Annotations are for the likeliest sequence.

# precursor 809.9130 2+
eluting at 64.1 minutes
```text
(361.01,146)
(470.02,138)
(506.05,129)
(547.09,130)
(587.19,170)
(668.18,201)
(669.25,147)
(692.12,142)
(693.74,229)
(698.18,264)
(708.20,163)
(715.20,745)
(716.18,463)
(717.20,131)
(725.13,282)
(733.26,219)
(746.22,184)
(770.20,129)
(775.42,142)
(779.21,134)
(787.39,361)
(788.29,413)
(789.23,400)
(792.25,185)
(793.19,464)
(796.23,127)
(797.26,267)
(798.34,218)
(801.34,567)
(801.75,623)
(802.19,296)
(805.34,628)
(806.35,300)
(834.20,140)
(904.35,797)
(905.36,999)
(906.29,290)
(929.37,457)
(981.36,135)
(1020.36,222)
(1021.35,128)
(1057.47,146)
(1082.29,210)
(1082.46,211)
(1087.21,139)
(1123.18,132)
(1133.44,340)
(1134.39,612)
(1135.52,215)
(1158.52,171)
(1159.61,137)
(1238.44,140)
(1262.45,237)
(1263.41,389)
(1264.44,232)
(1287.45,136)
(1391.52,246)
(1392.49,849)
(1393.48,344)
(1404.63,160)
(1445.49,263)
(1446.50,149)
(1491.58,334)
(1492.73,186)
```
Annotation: y7 (904.35), b6 (715.20), y6 (805.34), prec-NH3++ (801.75), y9 (1133.44), y6 M+1 (806.35), b7-NH3 (797.26), b6-NH3 (698.18), y11 (1391.52), y10 (1262.45), y5 (708.20), y2 (361.01), b9-NH3 (981.36), b7-H2O (796.23)
ID: KVEENDVPSFLWR
Match probability: 99%
Modified residues: none; Formula: C74H111N19O22; Theoretical neutral mass: 1617.8151 Da; Share of listed intensity explained: 27%; Backbone bonds with an ion: 7 of 12; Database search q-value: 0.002; Neutral mass: 1617.811 Da; Order not fixed by the main ion series: K1-V2, N5-D6, S9-L11, W12-R13

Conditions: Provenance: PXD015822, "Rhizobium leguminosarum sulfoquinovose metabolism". This one is from Rhizobium cf. leguminosarum. Experimental condition: material: whole cell lysate; treatment: sulfoquinovose. The enzyme used for digestion was trypsin. Data were collected with CID fragmentation on LTQ Orbitrap Elite. Low-resolution MS/MS; allow 0.5 m/z on fragment masses.